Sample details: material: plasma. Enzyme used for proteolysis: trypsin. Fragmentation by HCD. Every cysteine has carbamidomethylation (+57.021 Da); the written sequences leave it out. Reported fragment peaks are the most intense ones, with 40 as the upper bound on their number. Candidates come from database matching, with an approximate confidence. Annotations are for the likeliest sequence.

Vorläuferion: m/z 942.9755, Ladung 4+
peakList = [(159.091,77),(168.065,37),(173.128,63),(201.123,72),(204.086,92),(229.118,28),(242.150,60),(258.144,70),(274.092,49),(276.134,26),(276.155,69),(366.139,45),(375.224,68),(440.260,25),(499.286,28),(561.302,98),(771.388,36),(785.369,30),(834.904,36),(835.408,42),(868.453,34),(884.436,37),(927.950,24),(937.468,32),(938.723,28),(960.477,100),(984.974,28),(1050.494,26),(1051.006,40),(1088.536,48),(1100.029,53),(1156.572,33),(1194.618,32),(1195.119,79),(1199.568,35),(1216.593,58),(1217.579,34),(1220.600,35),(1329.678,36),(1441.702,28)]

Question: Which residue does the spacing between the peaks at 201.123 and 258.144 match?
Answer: The observed gap, 57.021, agrees with the residue mass of glycine (G), 57.021.

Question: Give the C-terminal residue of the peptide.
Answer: Lysine, K.

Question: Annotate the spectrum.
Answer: y2 +EK 276.155, y3 +V 375.224, y4 +W 561.302, y8 960.477, y9 +Q 1088.536, y10 +Q 1216.593, y11 +L 1329.678, b2 +SL 201.123, b3 +G 258.144, b14^2+ 785.369, b15^2+ +V 834.904, b16^2+ +V 884.436, b17^2+ +S 927.950, b19^2+ +GG 984.974, b20^2+ +M 1050.494, b21^2+ +V 1100.029, b22^2+ +L 1156.572, b23^2+ +Q 1220.600, y10-NH3 1199.568, a2 173.128, prec-NH3^4+ 938.723, int(VE) 229.118, int(LQ) 242.150, int(FQ) 276.134, imm. W 159.091, b15^2+ iso1 835.408

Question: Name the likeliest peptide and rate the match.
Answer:
- SLGFCDTTNKGLFQVVSGGMVLQLQQGDQVWVEK | 0.99